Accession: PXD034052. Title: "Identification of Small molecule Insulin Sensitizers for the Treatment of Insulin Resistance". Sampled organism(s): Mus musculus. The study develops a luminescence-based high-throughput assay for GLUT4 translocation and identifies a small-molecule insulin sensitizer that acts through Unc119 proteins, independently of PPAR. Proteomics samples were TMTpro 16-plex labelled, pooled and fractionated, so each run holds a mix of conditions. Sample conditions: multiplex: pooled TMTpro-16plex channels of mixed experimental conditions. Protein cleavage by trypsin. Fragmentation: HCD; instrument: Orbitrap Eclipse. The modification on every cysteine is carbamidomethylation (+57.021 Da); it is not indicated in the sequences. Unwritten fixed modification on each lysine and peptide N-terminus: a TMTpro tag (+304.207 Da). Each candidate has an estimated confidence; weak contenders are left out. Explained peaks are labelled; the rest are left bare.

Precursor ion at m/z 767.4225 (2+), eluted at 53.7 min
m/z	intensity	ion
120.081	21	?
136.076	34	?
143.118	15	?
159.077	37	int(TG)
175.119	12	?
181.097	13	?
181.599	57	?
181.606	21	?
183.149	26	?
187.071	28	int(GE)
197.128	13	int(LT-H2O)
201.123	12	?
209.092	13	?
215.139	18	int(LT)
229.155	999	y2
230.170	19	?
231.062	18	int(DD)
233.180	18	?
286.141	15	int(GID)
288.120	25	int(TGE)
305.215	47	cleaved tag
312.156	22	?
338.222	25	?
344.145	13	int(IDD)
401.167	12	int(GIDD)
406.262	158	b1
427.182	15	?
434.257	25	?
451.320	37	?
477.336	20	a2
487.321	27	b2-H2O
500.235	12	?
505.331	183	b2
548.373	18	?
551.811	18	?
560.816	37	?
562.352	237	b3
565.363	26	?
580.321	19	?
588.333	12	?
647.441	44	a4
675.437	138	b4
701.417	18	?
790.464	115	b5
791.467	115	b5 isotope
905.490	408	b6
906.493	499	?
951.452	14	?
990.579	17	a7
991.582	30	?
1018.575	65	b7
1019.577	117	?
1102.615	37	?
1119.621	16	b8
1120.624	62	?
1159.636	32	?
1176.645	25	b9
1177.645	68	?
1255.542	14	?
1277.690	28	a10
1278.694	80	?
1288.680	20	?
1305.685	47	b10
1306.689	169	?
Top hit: TVGIDDLTGEPL - confident, 99%
PTMs: only the fixed ones
Formula: C61[13C]7H113N13[15N]2O24
Calculated monoisotopic mass: 1532.8258 Da
Precursor error: +3.0 ppm
Matched intensity: 63%
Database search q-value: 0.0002
Protein's organism: Mus musculus
Residues the ladder does not order: P11-L12